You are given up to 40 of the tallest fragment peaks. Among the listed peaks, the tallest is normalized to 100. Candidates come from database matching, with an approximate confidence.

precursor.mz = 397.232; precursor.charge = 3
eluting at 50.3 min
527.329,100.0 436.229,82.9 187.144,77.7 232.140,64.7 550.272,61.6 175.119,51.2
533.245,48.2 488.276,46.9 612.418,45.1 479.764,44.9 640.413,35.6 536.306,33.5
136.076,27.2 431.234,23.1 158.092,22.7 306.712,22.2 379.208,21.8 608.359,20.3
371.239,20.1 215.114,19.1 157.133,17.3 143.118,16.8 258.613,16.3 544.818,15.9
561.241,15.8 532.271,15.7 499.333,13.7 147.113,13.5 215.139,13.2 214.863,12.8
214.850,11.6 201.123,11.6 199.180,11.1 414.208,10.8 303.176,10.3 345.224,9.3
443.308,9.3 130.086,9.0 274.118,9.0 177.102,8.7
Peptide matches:
1. TIRVGINGFGR	99%
Modifications: none
Cleavages seen: 9 of 10
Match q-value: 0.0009
Order not shown by the fragments: V4-G5
Identified fragments: 527.329 [b5], 436.229 [y4], 187.144 [a2], 232.140 [y2], 550.272 [y5], 175.119 [y1], 533.245 [y5-17], 488.276 [y9^2+], 612.418 [a6], 479.764 [y9-17^2+], 640.413 [b6], 536.306 [y10-17^2+], 158.092 [y1-17], 379.208 [y3], 371.239 [b3], 215.114 [y2-17], 544.818 [y10^2+], 499.333 [a5], 215.139 [b2]

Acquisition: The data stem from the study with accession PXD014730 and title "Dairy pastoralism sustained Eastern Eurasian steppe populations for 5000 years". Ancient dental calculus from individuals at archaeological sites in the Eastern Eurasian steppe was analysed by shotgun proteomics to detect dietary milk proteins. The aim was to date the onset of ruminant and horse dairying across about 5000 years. Experimental condition: organism: Homo sapiens (ancient); material: dental calculus; extract: demineralized, SP3 protein extraction. The digesting enzyme was trypsin. Instrument = Q Exactive.